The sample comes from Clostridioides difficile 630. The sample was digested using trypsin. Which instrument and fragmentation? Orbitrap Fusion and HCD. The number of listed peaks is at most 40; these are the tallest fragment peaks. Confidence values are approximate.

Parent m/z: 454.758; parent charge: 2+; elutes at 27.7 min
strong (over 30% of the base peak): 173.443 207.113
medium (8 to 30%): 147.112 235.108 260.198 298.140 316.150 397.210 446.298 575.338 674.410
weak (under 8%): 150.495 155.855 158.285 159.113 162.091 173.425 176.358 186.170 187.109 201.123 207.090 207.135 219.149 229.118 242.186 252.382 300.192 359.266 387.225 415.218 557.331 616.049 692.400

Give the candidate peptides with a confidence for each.
SFVESVIK
Probability: 99%

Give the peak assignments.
{"y1": 147.112, "int SV-CO": 159.113, "int SV": 187.109, "int VE-CO": 201.123, "a2": 207.113, "int VE": 229.118, "b2": 235.108, "y2-H2O": 242.186, "y2": 260.198, "int VES-H2O": 298.140, "int SVI": 300.192, "int VES": 316.150, "y3": 359.266, "int VESV": 415.218, "y4": 446.298, "y5-H2O": 557.331, "y5": 575.338, "y6": 674.410}